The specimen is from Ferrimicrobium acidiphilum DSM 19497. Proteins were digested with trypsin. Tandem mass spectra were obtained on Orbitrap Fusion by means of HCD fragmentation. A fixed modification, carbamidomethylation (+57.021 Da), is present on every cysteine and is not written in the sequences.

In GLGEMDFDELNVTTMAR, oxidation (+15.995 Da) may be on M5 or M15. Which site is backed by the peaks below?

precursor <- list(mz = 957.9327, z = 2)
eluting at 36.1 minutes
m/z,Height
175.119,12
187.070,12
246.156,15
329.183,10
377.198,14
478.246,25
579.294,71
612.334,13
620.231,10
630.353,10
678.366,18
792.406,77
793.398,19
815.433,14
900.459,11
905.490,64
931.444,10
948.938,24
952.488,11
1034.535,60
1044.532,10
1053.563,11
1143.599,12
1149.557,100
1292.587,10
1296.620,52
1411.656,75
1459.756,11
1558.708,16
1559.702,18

Ion evidence (y7 at 792.406, y10 at 1149.557 and y12 at 1411.656) fits M5, not M15. GLGEM(ox)DFDELNVTTMAR, with M5 as the site.

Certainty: near certain
Interpreted peaks: y1 at 175.119, y2 at 246.156, y3 at 377.198, y4 at 478.246, y5 at 579.294, y6 at 678.366, y7 at 792.406, y8 at 905.490, y9 at 1034.535, y10 at 1149.557, y11 at 1296.620, y12 at 1411.656, y13 at 1558.708, parent-H2O^2+ at 948.938, int GE at 187.070, y13 isotope at 1559.702